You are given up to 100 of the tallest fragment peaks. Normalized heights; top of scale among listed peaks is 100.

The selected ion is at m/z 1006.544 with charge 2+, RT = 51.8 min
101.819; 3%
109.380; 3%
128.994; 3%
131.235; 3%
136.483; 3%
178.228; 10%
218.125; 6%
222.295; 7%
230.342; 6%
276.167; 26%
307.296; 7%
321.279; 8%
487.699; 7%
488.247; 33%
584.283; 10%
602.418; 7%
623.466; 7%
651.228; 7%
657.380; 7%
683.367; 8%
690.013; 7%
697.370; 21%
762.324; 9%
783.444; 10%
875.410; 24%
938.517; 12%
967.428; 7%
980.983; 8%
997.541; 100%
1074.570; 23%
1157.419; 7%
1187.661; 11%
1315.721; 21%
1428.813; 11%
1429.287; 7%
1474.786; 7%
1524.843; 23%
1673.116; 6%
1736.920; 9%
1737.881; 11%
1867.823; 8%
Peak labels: y2 = 276.167, y4 = 488.247, y10 = 1074.570, y11 = 1187.661, y13 = 1315.721, y14 = 1428.813, y15²⁺ = 783.444, b5 = 584.283, b6 = 697.370, b9 = 938.517, b15 = 1524.843, b17 = 1736.920, p-H2O²⁺ = 997.541
Rank 1: EGFLHLGALGTTTLLPDTR
Confidence: 90%
Formula: C90H146N24O28; Calculated monoisotopic mass: 2011.0738 Da; Explained intensity: 60%; Bond coverage: 7 of 18; Neutral mass: 2011.073 Da; Stretches of unproven order: E1-L4, G7-A8, G10-L15, P16-D17, T18-R19

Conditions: Tandem mass spectra were obtained by HCD. Origin: chemical peptide synthesis.